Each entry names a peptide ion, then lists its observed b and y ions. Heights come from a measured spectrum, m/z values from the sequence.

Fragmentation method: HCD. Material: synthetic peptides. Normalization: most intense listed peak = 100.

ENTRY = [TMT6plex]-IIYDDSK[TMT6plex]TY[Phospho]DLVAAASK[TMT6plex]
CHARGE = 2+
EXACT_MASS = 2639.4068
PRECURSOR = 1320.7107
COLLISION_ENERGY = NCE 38
|Peak m/z|Abund|assignment|
|:-:|:-:|:-:|
|343.254|100|b1|
|376.276|71|y1|
|456.338|55|b2|
|463.308|82|y2|
|534.345|63|y3|
|605.382|63|y4|
|619.402|28|b3|
|676.419|79|y5|
|734.429|60|b4|
|775.488|29|y6|
|849.456|67|b5|
|876.929|28|b10 2+|
|888.572|61|y7|
|896.487|43|y12 2+|
|933.471|14|b11 2+|
|936.488|9|b6|
|954.000|28|y13 2+|
|983.005|17|b12 2+|
|1003.599|14|y8|
|1018.523|18|b13 2+|
|1054.042|10|b14 2+|
|1149.587|10|y16 2+|
|1246.628|14|y9|
|1293.745|18|b7|
|1347.676|17|y10|
|1752.850|15|b10|

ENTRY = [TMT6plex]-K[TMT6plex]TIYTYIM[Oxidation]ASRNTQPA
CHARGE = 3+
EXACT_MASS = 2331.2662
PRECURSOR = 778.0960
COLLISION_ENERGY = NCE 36
|Peak m/z|Abund|assignment|
|:-:|:-:|:-:|
|187.108|100|y2|
|294.218|8|b1 2+|
|315.166|1|y3|
|344.742|31|b2 2+|
|401.284|55|b3 2+|
|482.815|51|b4 2+|
|533.339|81|b5 2+|
|587.428|7|b1|
|614.871|63|b6 2+|
|671.413|32|b7 2+|
|686.358|5|y6|
|688.476|6|b2|
|744.930|8|b8 2+|
|773.390|10|y7|
|780.449|2|b9 2+|
|801.560|5|b3|
|823.965|1|b10 2+|
|844.427|15|y8|
|964.623|7|b4|
|991.463|7|y9|
|1009.561|3|b13 2+|
|1065.671|7|b5|
|1073.590|7|b14 2+|
|1104.547|3|y10|
|1228.734|4|b6|
|1267.610|2|y11|
|1341.818|2|b7|
|1368.658|2|y12|

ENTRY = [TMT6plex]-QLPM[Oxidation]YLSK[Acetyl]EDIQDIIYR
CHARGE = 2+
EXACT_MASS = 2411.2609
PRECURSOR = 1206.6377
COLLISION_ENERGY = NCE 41
|Peak m/z|Abund|assignment|
|:-:|:-:|:-:|
|175.119|14|y1|
|338.182|5|y2|
|358.229|100|b1|
|451.266|5|y3|
|471.313|31|b2|
|564.350|31|y4|
|568.366|2|b3|
|679.377|3|y5|
|715.401|1|b4|
|807.436|2|y6|
|878.464|1|b5|
|920.520|16|y7|
|1035.547|3|y8|
|1164.589|2|y9|
|1334.695|2|y10|
|1421.727|3|y11|

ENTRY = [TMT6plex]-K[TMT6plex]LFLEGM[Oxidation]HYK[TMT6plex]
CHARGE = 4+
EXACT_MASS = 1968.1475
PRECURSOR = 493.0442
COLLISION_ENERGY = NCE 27
|Peak m/z|Abund|assignment|
|:-:|:-:|:-:|
|294.218|6|b1 2+|
|338.703|50|y3 2+|
|350.760|4|b2 2+|
|376.276|94|y1|
|412.220|5|y4 2+|
|424.294|11|b3 2+|
|440.731|36|y5 2+|
|477.613|62|b8 3+|
|480.836|12|b4 2+|
|531.967|25|b9 3+|
|539.339|100|y2|
|545.357|62|b5 2+|
|573.868|53|b6 2+|
|647.386|56|b7 2+|
|676.398|12|y3|
|691.871|2|y9 2+|
|715.915|9|b8 2+|

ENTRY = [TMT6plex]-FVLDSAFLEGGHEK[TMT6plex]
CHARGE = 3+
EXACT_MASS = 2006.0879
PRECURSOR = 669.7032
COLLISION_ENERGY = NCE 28
|Peak m/z|Abund|assignment|
|:-:|:-:|:-:|
|321.692|68|y3 2+|
|350.203|33|y4 2+|
|376.276|48|y1|
|377.239|9|b1|
|378.714|100|y5 2+|
|443.235|43|y6 2+|
|476.307|9|b2|
|499.777|34|y7 2+|
|505.318|55|y2|
|573.311|20|y8 2+|
|589.391|6|b3|
|608.830|3|y9 2+|
|642.377|30|y3|
|652.346|33|y10 2+|
|699.399|24|y4|
|704.418|27|b4|
|709.859|5|y11 2+|
|751.896|20|b12 2+|
|756.420|63|y5|
|766.401|5|y12 2+|
|791.450|10|b5|
|815.936|7|y13 2+|
|816.417|25|b13 2+|
|862.487|51|b6|
|885.463|37|y6|
|998.547|11|y7|
|1009.556|44|b7|
|1122.640|13|b8|
|1145.615|3|y8|
|1251.682|15|b9|
|1308.704|6|b10|
|1365.725|10|b11|

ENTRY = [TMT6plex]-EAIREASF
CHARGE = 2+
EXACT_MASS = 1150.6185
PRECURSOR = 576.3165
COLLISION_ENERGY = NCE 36
|Peak m/z|Abund|assignment|
|:-:|:-:|:-:|
|166.086|71|y1|
|253.118|64|y2|
|324.155|4|y3|
|350.221|59|b4 2+|
|359.213|51|b1|
|414.742|41|b5 2+|
|430.250|83|b2|
|450.261|29|b6 2+|
|493.777|53|b7 2+|
|543.334|100|b3|
|609.299|16|y5|
|722.383|16|y6|
|793.420|87|y7|
|899.515|4|b6|

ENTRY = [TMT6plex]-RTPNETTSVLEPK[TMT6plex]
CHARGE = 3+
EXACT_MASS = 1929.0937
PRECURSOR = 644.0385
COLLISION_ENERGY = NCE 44
|Peak m/z|Abund|assignment|
|:-:|:-:|:-:|
|237.168|9|y2 2+|
|244.163|3|b2 2+|
|349.711|4|b4 2+|
|376.276|42|y1|
|386.271|7|b1|
|414.232|14|b5 2+|
|464.756|9|b6 2+|
|473.328|100|y2|
|487.319|1|b2|
|515.280|11|b7 2+|
|558.796|18|b8 2+|
|584.372|13|b3|
|602.371|8|y3|
|608.330|4|b9 2+|
|664.872|1|b10 2+|
|698.415|3|b4|
|715.455|8|y4|
|814.524|1|y5|
|827.457|3|b5|
|901.556|2|y6|
|1029.553|2|b7|
|1116.585|4|b8|
|1215.653|1|b9|

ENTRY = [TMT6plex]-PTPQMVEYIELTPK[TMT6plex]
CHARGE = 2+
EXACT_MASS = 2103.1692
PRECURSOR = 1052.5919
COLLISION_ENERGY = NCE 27
|Peak m/z|Abund|assignment|
|:-:|:-:|:-:|
|376.276|17|y1|
|428.271|25|b2|
|473.328|100|y2|
|574.376|25|y3|
|687.460|10|y4|
|784.422|5|b5|
|816.503|11|y5|
|883.491|11|b6|
|1012.534|14|b7|
|1175.597|8|b8|
|1221.693|6|y8|
|1288.681|8|b9|
|1417.724|10|b10|
|1530.807|7|b11|
|1631.855|15|b12|
|1676.913|7|y12|

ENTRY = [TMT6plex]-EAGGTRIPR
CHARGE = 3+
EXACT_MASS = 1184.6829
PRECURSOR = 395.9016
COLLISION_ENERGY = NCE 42
|Peak m/z|Abund|assignment|
|:-:|:-:|:-:|
|175.119|100|y1|
|271.182|8|y4 2+|
|272.172|80|y2|
|350.217|6|y6 2+|
|359.213|62|b1|
|378.727|7|y7 2+|
|385.256|35|y3|
|401.224|50|b6 2+|
|414.246|45|y8 2+|
|430.250|36|b2|
|487.271|39|b3|
|544.293|37|b4|
|645.341|13|b5|

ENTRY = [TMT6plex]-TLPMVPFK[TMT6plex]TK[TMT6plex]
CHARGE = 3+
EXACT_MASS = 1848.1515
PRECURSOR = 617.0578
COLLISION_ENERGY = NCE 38
|Peak m/z|Abund|assignment|
|:-:|:-:|:-:|
|331.218|55|b1|
|376.276|41|y1|
|417.794|6|y3 2+|
|444.302|69|b2|
|477.323|16|y2|
|491.328|3|y4 2+|
|539.855|100|y5 2+|
|541.355|2|b3|
|589.389|20|y6 2+|
|654.909|3|y7 2+|
|672.395|35|b4|
|686.925|7|b8 2+|
|703.436|79|y8 2+|
|737.449|3|b9 2+|
|759.978|12|y9 2+|
|771.464|23|b5|
|834.581|5|y3|
|981.650|4|y4|
|1078.703|30|y5|
|1177.771|2|y6|
|1405.864|1|y8|

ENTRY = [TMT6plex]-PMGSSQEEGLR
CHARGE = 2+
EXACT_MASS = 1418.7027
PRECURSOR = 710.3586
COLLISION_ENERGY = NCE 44
|Peak m/z|Abund|assignment|
|:-:|:-:|:-:|
|175.119|100|y1|
|288.203|6|y2|
|345.224|35|y3|
|458.263|14|b2|
|474.267|23|y4|
|515.285|8|b3|
|602.317|14|b4|
|603.310|9|y5|
|689.349|14|b5|
|817.408|14|b6|
|818.400|11|y7|
|905.432|5|y8|
|946.450|8|b7|
|962.454|6|y9|
|1075.493|5|b8|
|1093.494|7|y10|
|1132.514|7|b9|
|1245.598|9|b10|

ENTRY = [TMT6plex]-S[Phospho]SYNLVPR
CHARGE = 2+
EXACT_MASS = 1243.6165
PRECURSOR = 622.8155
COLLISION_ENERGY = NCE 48
|Peak m/z|Abund|assignment|
|:-:|:-:|:-:|
|175.119|81|y1|
|272.172|100|y2|
|371.240|13|y3|
|381.219|3|y6 2+|
|397.169|10|b1|
|484.201|2|b2|
|484.324|11|y4|
|598.367|7|y5|
|647.264|6|b3|
|761.307|17|b4|
|761.430|5|y6|
|848.462|8|y7|